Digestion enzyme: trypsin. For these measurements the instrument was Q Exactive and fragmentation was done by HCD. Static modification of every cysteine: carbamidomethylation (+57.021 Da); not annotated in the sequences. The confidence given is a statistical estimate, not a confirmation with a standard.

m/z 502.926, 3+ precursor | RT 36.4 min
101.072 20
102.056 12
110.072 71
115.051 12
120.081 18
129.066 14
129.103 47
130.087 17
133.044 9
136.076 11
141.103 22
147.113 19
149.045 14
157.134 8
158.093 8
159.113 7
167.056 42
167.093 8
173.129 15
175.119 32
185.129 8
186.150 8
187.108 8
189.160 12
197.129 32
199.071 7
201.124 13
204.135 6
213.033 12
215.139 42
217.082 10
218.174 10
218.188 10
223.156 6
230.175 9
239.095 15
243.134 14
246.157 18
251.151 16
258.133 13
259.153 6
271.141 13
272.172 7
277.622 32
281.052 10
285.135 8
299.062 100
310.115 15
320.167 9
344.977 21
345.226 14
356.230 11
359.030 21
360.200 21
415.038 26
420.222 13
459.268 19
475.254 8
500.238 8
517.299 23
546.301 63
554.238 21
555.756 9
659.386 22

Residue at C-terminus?
Arginine [R].

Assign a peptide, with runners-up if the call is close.
EISEM[+15.9949]K[+114.0429]LSVNAR
ID confidence: 0.99

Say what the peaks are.
102.056 is a1+; 158.093 is y1-NH3+; 175.119 is y1+; 215.139 is a2+; 243.134 is b2+; 246.157 is y2+; 360.200 is y3+; 459.268 is y4+; 546.301 is y5+; 659.386 is y6+

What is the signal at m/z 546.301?
Peak at m/z 546.301, assigned y5+: the last 5 residues (SVNAR), charge 1+.

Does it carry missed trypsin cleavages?
None were missed.

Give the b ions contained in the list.
b2.

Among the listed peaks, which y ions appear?
y1, y2, y3, y4, y5 and y6.